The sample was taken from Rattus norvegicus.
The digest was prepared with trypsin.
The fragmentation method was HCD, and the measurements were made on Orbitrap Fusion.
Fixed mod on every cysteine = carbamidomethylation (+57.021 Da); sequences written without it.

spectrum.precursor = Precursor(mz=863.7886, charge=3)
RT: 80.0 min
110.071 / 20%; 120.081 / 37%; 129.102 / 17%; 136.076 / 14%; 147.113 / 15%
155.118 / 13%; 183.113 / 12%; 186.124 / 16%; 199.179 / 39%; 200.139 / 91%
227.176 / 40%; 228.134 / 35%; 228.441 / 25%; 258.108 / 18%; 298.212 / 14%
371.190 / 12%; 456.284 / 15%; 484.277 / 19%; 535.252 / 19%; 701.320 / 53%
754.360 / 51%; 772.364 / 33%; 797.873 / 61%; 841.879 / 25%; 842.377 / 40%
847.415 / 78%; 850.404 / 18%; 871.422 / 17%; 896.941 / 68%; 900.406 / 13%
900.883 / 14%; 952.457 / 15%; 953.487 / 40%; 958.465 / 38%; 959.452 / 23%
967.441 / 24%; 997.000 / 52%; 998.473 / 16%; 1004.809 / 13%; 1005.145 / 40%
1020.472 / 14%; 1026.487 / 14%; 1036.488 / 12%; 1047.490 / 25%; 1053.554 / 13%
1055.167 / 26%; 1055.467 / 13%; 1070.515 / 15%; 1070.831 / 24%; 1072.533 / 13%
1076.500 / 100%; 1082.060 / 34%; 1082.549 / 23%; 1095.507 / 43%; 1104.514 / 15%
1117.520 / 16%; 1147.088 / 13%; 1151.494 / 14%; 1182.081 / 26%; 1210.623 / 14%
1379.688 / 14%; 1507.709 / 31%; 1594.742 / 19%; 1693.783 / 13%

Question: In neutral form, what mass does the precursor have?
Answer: M = (m/z − 1.00728) × 3 = 2588.344 Da.

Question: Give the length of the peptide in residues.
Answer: Length: 25 residues.

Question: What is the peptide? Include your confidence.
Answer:
  LLAEGLSLVVSPDSIHSVAPENEGR - secure

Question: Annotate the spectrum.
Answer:
imm. H 110.071
a2 199.179
b2 227.176
internal AEG 258.108
b3 298.212
internal LAEG 371.190
a5 456.284
b5 484.277
y6 701.320
y14 2+ 754.360
y7 772.364
y15 2+ 797.873
y16 2+ 847.415
y8 871.422
y17 2+ 896.941
y18 2+ 953.487
y9 958.465
y19 2+ 997.000
y20 2+ 1053.554
y21 2+ 1082.060
y10 1095.507
y23 2+ 1182.081
y14 1507.709
y15 1594.742
y16 1693.783